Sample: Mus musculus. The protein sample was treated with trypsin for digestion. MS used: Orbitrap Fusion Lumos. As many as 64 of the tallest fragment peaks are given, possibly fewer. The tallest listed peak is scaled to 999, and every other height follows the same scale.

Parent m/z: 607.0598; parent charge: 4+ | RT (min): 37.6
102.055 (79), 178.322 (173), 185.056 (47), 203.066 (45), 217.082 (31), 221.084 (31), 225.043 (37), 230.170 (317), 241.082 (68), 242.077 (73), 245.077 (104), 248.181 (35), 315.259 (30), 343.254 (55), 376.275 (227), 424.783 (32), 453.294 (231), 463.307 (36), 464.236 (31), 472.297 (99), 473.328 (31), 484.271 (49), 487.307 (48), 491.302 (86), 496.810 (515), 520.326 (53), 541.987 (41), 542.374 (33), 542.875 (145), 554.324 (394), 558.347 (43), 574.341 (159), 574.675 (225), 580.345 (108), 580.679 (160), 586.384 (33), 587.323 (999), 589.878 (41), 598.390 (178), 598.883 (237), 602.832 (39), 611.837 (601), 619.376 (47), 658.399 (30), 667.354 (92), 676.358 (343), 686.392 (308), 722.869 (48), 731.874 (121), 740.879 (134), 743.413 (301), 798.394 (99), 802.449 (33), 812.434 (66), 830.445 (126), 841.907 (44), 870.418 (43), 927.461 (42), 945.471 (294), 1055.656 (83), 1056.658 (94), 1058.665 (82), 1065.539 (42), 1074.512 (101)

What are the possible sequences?
(tmt)-IEDVGSDEEDDSGK(tmt)DK(tmt)
Match confidence: very high

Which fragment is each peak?
E immonium at 102.055; int. SD-18 at 185.056; int. SD at 203.066; int. ED-28 at 217.082; tag ion at 230.170; int. ED at 245.077; a1 at 315.259; b1 at 343.254; y1 at 376.275; y3^2+ at 424.783; y4^2+ at 453.294; b2 at 472.297; y2 at 491.302; y5^2+ at 496.810; y6^2+ at 554.324; b3 at 587.323; y7-18^2+ at 602.832; y7^2+ at 611.837; a4 at 658.399; y8-18^2+ at 667.354; y8^2+ at 676.358; b4 at 686.392; y9-18^2+ at 731.874; y9^2+ at 740.879; b5 at 743.413; y10^2+ at 798.394; a6 at 802.449; b6-18 at 812.434; b6 at 830.445; y11^2+ at 841.907; y12^2+ at 870.418; b7-18 at 927.461; b7 at 945.471; b8 at 1074.512

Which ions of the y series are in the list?
y1, y2, y3, y4, y5, y6, y7, y8, y9, y10, y11 and y12.